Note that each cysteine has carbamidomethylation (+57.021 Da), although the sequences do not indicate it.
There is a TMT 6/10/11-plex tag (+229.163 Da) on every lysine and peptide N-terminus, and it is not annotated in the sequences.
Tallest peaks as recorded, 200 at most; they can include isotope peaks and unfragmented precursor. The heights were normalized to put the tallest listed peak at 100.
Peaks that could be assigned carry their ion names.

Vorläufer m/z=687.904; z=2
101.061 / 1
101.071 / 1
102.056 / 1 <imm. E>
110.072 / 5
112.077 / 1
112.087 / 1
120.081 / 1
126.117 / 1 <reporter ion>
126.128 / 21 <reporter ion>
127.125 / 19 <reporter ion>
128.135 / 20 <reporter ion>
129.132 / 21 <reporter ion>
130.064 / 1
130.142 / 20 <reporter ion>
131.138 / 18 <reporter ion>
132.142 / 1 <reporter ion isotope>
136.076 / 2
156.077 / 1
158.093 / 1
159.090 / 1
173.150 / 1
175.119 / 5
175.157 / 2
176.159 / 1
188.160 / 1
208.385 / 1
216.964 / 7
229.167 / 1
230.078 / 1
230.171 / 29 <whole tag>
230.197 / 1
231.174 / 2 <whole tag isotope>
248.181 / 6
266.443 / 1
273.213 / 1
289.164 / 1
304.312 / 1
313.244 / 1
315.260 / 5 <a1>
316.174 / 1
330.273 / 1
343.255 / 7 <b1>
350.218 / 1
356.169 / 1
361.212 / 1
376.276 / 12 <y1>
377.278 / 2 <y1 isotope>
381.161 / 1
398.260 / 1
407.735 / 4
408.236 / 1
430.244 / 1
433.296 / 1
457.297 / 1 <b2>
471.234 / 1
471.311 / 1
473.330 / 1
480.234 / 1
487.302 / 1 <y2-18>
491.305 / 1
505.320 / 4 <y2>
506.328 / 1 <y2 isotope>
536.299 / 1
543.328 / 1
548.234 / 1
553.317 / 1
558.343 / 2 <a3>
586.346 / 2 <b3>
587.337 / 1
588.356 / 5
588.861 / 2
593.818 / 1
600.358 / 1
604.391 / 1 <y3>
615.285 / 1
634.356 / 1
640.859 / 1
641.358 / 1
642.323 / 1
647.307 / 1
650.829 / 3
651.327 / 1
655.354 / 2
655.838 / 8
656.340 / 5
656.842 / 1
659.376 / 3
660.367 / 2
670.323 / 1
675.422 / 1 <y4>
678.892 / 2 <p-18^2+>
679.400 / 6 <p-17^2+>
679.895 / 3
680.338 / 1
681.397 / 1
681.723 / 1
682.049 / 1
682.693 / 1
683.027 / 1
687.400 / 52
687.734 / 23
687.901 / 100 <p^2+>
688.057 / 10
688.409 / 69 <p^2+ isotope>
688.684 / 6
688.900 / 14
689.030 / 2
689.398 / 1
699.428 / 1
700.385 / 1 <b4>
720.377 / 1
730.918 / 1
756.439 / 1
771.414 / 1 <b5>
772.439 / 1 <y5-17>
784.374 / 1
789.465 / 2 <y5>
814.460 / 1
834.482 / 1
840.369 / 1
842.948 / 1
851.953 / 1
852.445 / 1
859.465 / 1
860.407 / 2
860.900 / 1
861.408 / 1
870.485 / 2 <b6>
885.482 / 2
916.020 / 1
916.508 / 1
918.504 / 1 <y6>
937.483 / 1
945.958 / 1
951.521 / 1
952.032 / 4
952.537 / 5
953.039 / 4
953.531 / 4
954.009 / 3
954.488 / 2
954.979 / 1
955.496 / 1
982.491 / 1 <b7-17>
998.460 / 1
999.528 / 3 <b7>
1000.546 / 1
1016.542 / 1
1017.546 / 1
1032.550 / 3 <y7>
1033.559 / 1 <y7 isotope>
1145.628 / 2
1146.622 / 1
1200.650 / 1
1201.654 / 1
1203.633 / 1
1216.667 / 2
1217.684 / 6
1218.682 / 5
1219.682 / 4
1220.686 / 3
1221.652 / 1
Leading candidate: LNENAVEK
Chance of being right: 0.99
Alternatives: n/a
Chemical formula: C54[13C]8H105N13[15N]2O19 | Calculated mass: 1373.7920 Da | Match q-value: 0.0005 | Protein match: Adenosylhomocysteinase (Ahcy, P10760) | Protein positions: 311-318 | Observed mass: 1373.793 Da | Cleavage: one end was not made by the enzyme | Order not fixed by the main ion series: none

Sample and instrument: The sample under study is from Rattus norvegicus. Conditions of this sample: material: adenohypophysis; multiplexed conditions: negative control and GnRH (gonadorelin) treated. Proteins were proteolysed with trypsin. Setup: Q Exactive HF, HCD.